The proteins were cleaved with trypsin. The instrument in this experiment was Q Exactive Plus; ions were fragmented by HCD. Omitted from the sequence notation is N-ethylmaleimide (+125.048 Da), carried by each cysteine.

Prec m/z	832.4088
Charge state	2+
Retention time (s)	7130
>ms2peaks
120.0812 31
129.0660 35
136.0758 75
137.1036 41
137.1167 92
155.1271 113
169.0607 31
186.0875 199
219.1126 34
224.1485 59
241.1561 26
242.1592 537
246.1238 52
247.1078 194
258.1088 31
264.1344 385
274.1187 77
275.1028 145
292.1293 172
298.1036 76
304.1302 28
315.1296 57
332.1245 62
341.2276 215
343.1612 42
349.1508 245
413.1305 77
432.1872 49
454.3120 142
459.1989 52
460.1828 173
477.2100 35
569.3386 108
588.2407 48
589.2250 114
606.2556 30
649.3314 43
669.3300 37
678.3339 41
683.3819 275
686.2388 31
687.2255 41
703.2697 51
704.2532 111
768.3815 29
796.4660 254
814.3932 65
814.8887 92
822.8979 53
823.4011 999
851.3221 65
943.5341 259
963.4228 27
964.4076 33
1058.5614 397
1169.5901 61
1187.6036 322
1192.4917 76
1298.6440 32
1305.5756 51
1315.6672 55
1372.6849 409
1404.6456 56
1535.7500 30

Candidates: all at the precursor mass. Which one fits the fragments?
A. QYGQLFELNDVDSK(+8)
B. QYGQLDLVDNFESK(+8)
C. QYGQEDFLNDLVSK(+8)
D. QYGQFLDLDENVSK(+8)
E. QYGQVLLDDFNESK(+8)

Select C (QYGQEDFLNDLVSK(+8)). Number of matched b and y ions: 10 for A, 10 for B, 18 for C, 11 for D and 10 for E.

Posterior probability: 0.99
Fragment ions: 120.0812 [Imm-F] | 136.0758 [Imm-Y] | 137.1167 [y1-H2O] | 155.1271 [y1] | 186.0875 [int GQ] | 224.1485 [y2-H2O] | 242.1592 [y2] | 258.1088 [int QE] | 264.1344 [a2] | 274.1187 [b2-H2O] | 275.1028 [b2-NH3] | 292.1293 [b2] | 315.1296 [int GQE] | 332.1245 [b3-NH3] | 341.2276 [y3] | 343.1612 [int LND] | 349.1508 [b3] | 454.3120 [y4] | 459.1989 [b4-H2O] | 460.1828 [b4-NH3] | 477.2100 [b4] | 569.3386 [y5] | 588.2407 [b5-H2O] | 589.2250 [b5-NH3] | 606.2556 [b5] | 649.3314 [y11-H2O^2] | 678.3339 [y12-NH3^2] | 683.3819 [y6] | 703.2697 [b6-H2O] | 704.2532 [b6-NH3] | 768.3815 [y13^2] | 796.4660 [y7] | 823.4011 [precursor-H2O^2] | 851.3221 [b7-NH3] | 943.5341 [y8] | 963.4228 [b8-H2O] | 964.4076 [b8-NH3] | 1058.5614 [y9] | 1169.5901 [y10-H2O] | 1187.6036 [y10] | 1192.4917 [b10-H2O] | 1298.6440 [y11-NH3] | 1305.5756 [b11-H2O] | 1315.6672 [y11] | 1372.6849 [y12] | 1404.6456 [b12-H2O] | 1535.7500 [y13]